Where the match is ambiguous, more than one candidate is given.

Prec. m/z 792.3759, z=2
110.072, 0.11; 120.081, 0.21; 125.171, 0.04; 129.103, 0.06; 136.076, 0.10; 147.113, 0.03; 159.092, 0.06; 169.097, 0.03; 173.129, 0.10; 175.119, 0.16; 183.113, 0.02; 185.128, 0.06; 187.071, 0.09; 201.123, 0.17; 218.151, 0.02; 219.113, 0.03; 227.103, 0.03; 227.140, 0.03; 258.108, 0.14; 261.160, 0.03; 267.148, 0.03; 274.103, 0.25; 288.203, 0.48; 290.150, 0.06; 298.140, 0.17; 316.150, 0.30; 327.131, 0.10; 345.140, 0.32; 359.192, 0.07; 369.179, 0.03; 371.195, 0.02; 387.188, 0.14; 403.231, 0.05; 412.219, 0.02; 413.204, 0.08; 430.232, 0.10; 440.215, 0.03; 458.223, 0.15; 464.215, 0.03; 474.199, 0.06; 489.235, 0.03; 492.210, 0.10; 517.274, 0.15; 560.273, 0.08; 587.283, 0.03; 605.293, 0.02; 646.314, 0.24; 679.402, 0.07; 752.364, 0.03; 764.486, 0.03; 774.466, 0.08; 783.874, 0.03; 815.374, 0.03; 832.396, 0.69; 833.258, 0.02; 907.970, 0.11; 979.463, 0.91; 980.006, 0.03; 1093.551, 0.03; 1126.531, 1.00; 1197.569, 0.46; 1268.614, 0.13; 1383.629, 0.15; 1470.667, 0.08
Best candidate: LSDAAFFWENDLR
Confidence: 99%
Modified residues: none
Molecular formula: C73H102N18O22
Theoretical neutral mass: 1582.7416 Da
Explained intensity: 83%
Bond coverage: 12 of 12
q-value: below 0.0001
From protein: Glycine--tRNA ligase beta subunit (glyS, A1AZF8)
Taxon: Paracoccus denitrificans
Stretches of unproven order: none
Fragment assignments:
1126.531  y(8)
979.463  y(7)
832.396  y(6)
288.203  y(2)
1197.569  y(9)
345.140  int. SDAA
316.150  b(3)
274.103  int. SDA
646.314  y(5)
120.081  immonium F
201.123  b(2)
298.140  b(3)-H2O
175.119  y(1)
458.223  b(5)
517.274  y(4)
1383.629  y(11)
387.188  b(4)
258.108  int. DAA
1268.614  y(10)
430.232  a(5)
173.129  a(2)
187.071  int. DA
1470.667  y(12)
359.192  a(4)
159.092  immonium W
290.150  int. AAF
403.231  y(3)
440.215  b(5)-H2O
815.374  y(6)-NH3
587.283  b(6)-H2O
369.179  b(4)-H2O
752.364  b(7)
219.113  int. AF
605.293  b(6)
183.113  b(2)-H2O

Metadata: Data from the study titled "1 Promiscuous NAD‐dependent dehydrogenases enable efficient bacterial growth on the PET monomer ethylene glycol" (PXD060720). Sample species: Paracoccus denitrificans SD1. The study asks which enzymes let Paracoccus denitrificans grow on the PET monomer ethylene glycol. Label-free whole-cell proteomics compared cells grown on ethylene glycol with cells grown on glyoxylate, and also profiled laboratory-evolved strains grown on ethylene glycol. Sample conditions: material: cells. Protein digestion was performed with trypsin. Precursors were fragmented using HCD; instrument: Orbitrap Exploris 480.